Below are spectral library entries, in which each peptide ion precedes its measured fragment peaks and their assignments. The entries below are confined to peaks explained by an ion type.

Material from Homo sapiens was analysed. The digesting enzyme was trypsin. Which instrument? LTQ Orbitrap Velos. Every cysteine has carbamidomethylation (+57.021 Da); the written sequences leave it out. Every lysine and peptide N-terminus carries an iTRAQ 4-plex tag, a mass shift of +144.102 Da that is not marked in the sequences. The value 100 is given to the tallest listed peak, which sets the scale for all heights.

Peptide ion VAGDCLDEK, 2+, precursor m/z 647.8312
133.04 5 imm C(cam)
145.11 84 intact tag
216.18 21 a1
244.18 21 b1
274.19 6 y1-NH3
291.22 100 y1
315.22 4 b2
372.24 6 b3
402.25 44 y2-H2O
420.26 65 y2
487.26 32 b4
535.29 17 y3
808.40 11 y5
Confidence: very high

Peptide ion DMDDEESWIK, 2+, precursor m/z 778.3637
145.11 20 intact tag
159.09 26 imm W
217.08 3 internal-ES
245.08 6 internal-DE
246.12 4 internal-SW-CO
260.14 55 b1
274.12 6 internal-SW
291.22 100 y1
363.18 5 a2
374.12 3 internal-DEE
391.18 9 b2
404.30 36 y2
489.15 3 internal-DDEE
506.20 38 b3
590.38 8 y3
603.22 3 b4-H2O
621.23 48 b4
677.41 9 y4
722.28 3 a5
750.27 13 b5
879.31 10 b6
948.34 6 b7-H2O
966.35 5 b7
Confidence: very high